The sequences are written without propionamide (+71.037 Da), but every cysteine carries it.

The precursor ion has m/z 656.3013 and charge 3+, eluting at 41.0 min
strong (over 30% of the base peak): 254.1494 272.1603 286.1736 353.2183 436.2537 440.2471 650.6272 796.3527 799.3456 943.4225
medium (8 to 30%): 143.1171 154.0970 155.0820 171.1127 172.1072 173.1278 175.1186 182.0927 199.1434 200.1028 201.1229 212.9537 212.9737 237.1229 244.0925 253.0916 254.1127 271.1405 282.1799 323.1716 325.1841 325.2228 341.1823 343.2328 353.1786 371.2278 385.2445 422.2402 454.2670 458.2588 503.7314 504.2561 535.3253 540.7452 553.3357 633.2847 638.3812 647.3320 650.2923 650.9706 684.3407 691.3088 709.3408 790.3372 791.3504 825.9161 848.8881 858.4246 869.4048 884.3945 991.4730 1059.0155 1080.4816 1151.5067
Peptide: QAAVSETEAHFYEQNSR
Estimated confidence: very high, 99%
PTMs: none
Chemical formula: C83H123N25O31
Error: +0.2 ppm
Intensity explained: 38%
Protein: Alpha-N-acetylglucosaminidase (NAGLU, G3MXZ7)
Protein positions: 627-643
Species: Bos taurus
Explained peaks: 172.1072: a2, 175.1186: y1, 182.0927: b2-H2O, 200.1028: b2, 254.1127: b3-NH3, 271.1405: b3, 353.1786: b4-NH3, 503.7314: b10-H2O 2+, 504.2561: y4, 540.7452: y8 2+, 633.2847: y5, 650.2923: precursor-H2O 3+, 650.6272: precursor-NH3 3+, 691.3088: y11 2+, 790.3372: y13-H2O 2+, 796.3527: y6, 799.3456: y13 2+, 848.8881: y14 2+, 869.4048: b9-H2O, 884.3945: y15 2+, 943.4225: y7, 1080.4816: y8, 1151.5067: y9

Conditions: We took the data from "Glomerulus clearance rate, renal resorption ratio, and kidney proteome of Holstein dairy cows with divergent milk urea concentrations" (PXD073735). Sample source (organism): Bos taurus. Recorded for this sample: strain: German Holstein; material: kidney cortex and medulla; medium: total mixed ration, 15% crude protein. Protein digestion was performed with trypsin. Data acquired on Q Exactive HF.